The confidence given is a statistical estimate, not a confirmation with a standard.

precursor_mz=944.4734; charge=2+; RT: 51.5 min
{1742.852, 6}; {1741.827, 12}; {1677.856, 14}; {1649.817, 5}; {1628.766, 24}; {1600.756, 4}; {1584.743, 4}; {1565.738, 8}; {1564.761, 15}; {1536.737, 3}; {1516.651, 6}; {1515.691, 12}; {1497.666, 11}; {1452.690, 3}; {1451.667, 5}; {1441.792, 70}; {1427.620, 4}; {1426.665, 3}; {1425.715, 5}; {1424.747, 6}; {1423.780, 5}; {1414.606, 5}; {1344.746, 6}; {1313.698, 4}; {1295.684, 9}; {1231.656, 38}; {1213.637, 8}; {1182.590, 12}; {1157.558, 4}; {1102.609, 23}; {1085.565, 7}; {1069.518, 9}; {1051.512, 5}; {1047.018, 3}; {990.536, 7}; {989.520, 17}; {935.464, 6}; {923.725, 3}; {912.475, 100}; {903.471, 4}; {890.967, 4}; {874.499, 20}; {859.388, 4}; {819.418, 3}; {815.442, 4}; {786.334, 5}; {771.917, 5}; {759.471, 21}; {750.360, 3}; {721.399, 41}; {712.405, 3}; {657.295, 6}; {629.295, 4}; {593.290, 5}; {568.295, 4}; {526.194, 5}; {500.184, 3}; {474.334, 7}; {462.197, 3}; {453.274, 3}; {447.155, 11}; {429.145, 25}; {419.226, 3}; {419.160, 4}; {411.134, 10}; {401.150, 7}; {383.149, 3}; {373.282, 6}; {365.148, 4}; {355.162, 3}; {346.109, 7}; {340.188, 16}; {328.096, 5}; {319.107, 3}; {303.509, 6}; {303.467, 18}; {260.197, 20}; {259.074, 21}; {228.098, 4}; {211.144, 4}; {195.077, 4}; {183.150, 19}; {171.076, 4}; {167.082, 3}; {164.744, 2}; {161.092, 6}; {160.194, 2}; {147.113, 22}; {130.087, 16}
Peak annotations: 147.113 is y1 +K, 260.197 is y2 +I, 373.282 is y3 +L, 474.334 is y4 +T, 759.471 is y6 +RE, 874.499 is y7 +D, 989.520 is y8 +D, 1102.609 is y9 +L, 1231.656 is y10 +E, 1344.746 is y11 +I, 1441.792 is y12 +P, 721.399 is y12^2, 771.917 is y13^2 +T, 815.442 is y14^2 +S, 259.074 is b2 +[-17.0265]-QM[+15.9949], 346.109 is b3 +S, 447.155 is b4 +T, 657.295 is b6 +PI, 786.334 is b7 +E, 1414.606 is b12, 1515.691 is b13 +T, 1628.766 is b14 +L, 1741.827 is b15 +I, 130.087 is y1-NH3, 1085.565 is y9-NH3, 1213.637 is y10-H2O, 1423.780 is y12-H2O, 1424.747 is y12-NH3, 712.405 is y12-H2O^2, 195.077 is b2-CH4SO, 328.096 is b3-H2O, 429.145 is b4-H2O, 526.194 is b5-H2O, 593.290 is b6-CH4SO, 1451.667 is b13-CH4SO, 1497.666 is b13-H2O, 1564.761 is b14-CH4SO, 419.160 is a4, 629.295 is a6, 1600.756 is a14, 912.475 is prec-CH4SO^2, 935.464 is prec-H2O^2, 183.150 is int. PI-CO, 211.144 is int. PI, 340.188 is int. PIE, 453.274 is int. PIEL, 568.295 is int. PIELD
Top hit: [-17.0265]-QM[+15.9949]STPIELDDRETLIK
Confidence: 99%
Modified residues: cyclisation to pyroglutamate on the N-terminus and oxidation on M2
Chemical formula: C80H134N20O30S
Monoisotopic mass: 1886.9295 Da
Precursor mass error: +1.4 ppm
Explained intensity: 76%
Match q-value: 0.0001
Protein match: T-complex protein 1 subunit delta (CCT4, Q9VK69)
Location: 143-158
Observed mass: 1886.932 Da
Residues whose order the peaks leave open: Q1-M2, R11-E12

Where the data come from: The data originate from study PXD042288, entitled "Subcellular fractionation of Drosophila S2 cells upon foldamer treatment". The analysed material came from Drosophila melanogaster. The digestion used trypsin. Fragment spectra were generated by HCD and measured on Q Exactive HF.